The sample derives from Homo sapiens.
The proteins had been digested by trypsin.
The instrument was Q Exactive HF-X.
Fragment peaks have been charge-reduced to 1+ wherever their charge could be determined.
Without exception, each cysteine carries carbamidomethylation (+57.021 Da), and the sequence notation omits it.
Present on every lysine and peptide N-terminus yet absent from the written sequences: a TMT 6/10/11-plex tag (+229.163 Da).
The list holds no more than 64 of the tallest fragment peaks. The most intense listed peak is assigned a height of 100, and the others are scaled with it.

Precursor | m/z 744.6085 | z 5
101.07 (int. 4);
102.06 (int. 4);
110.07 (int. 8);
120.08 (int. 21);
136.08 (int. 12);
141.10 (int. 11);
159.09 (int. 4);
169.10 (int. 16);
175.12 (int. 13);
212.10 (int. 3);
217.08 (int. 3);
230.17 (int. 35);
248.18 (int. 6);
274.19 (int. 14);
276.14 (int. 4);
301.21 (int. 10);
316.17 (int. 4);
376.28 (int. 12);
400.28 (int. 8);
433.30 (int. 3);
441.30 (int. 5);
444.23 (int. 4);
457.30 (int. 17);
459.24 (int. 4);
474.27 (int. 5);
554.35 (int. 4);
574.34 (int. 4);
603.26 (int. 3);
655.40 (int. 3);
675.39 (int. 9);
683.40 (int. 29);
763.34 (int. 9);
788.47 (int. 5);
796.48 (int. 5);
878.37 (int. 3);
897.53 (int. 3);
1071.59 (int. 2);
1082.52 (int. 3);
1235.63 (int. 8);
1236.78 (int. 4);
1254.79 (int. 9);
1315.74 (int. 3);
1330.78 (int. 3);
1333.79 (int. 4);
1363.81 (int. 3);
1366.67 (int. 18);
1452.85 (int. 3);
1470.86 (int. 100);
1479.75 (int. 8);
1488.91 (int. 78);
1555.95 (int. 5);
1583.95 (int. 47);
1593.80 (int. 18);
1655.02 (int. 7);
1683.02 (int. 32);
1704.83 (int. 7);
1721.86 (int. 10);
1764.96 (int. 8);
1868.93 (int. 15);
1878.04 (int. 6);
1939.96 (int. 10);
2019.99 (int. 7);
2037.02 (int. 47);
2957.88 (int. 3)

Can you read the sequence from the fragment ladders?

Precursor m/z 744.6085 at 5+ works out to 3718.006 Da neutral mass.

y series, reading in from the C-terminus, initial value water plus a proton (19.018):
y1 175.12: +156.10 = R
y2 274.19: +99.07 = V
y4 474.27: +200.08 = possibly A + E
y6 763.34: +289.07 = possibly C(+57.02) + E
y7 878.37: +115.03 = D
y8 1235.63: +357.26 = K(+229.16)
y9 1366.67: +131.04 = M
y10 1479.75: +113.08 = L/I
y11 1593.80: +114.05 = N
y12 1721.86: +128.06 = Q
y13 1868.93: +147.07 = F
y14 1939.96: +71.03 = A
y15 2037.02: +97.06 = P
MH+ exceeds the last y ion by 1681.99, corresponding to unidentified residues

Start at 1.007 (a proton) and follow the b series from the N-terminus:
b1 301.21: +300.20 = A with the terminal +229.16
b2 400.28: +99.07 = V
b3 457.30: +57.02 = G
b4 554.35: +97.05 = P
b5 683.40: +129.05 = E
b6 796.48: +113.08 = L/I
b7 897.53: +101.05 = T
b8 1254.79: +357.26 = K(+229.16)
b10 1470.86: +216.07 = possibly D + T, or E + S
b11 1583.95: +113.09 = L/I
b12 1683.02: +99.07 = V

Reading, N- to C-terminus: AVGPELTK[216.07 Da]LVPAFQNLMKD[289.07 Da][200.08 Da]VR (unresolved stretches are given as masses). L stands for leucine or isoleucine, which have the same mass.

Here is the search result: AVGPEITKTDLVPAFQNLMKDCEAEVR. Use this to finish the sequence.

216.07: TD, 216.075 by calculation
289.07: C[Carbamidomethyl]E, 289.073 by calculation
200.08: AE, 200.080 by calculation
Whole peptide: calculated 3718.004 Da, measured 3718.006.

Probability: 99%
Peak annotations: 175.12 y1 | 274.19 y2 | 474.27 y4 | 763.34 y6 | 878.37 y7 | 1235.63 y8 | 1366.67 y9 | 1479.75 y10 | 1593.80 y11 | 1721.86 y12 | 1868.93 y13 | 1939.96 y14 | 2037.02 y15 | 301.21 b1 | 400.28 b2 | 457.30 b3 | 554.35 b4 | 683.40 b5 | 796.48 b6 | 897.53 b7 | 1254.79 b8 | 1470.86 b10 | 1583.95 b11 | 1683.02 b12 | 1704.83 y12-NH3 | 2019.99 y15-NH3 | 1236.78 b8-H2O | 1452.85 b10-H2O | 655.40 a5 | 1555.95 a11 | 1655.02 a12 | 141.10 int. PA-CO | 169.10 int. PA | 217.08 int. TD | 276.14 int. FQ | 316.17 int. PAF | 444.23 int. PAFQ | 574.34 int. KTD | 675.39 int. TKTD | 101.07 Q immonium | 102.06 E immonium | 120.08 F immonium | 230.17 intact tag